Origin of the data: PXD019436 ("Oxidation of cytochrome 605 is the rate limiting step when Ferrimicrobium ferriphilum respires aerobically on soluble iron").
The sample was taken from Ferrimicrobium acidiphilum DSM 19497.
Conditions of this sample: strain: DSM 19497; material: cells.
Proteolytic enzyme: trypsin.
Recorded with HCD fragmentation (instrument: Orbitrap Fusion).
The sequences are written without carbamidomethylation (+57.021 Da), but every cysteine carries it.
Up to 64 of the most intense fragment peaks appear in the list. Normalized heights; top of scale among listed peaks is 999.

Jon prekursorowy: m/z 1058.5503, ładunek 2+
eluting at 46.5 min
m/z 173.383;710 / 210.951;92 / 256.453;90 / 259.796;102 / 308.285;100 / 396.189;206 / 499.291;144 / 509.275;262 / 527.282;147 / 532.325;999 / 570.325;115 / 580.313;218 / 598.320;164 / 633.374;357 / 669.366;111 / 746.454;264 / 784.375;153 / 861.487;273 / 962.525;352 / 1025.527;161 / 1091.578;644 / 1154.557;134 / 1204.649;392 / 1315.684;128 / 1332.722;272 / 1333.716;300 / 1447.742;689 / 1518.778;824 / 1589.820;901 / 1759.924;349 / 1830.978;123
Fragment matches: b5-H2O (396.19) | a6 (499.29) | b6-H2O (509.28) | b6 (527.28) | y4 (532.33) | a7 (570.33) | b7-H2O (580.31) | b7 (598.32) | y5 (633.37) | b8 (669.37) | y6 (746.45) | b9 (784.38) | y7 (861.49) | y8 (962.53) | b11 (1025.53) | y9 (1091.58) | b12 (1154.56) | y10 (1204.65) | y11-NH3 (1315.68) | y11 (1332.72) | y11 iso1 (1333.72) | y12 (1447.74) | y13 (1518.78) | y14 (1589.82) | y16 (1759.92) | y17 (1830.98)
Best hit: Q[Deamidated]GVAGLAADQLETDLTPLFR
ID confidence: high, 95%
Alternative assignments: none in contention
Mods: deamidation on Q1; Molecular formula: C93H150N24O32; Precursor mass error: +0.6 ppm; Backbone bonds with an ion: 13 of 19; Protein match: Large ribosomal subunit assembly factor BipA (typA, A0A0D8FY38); Position in protein: 169-188; Neutral mass: 2115.086 Da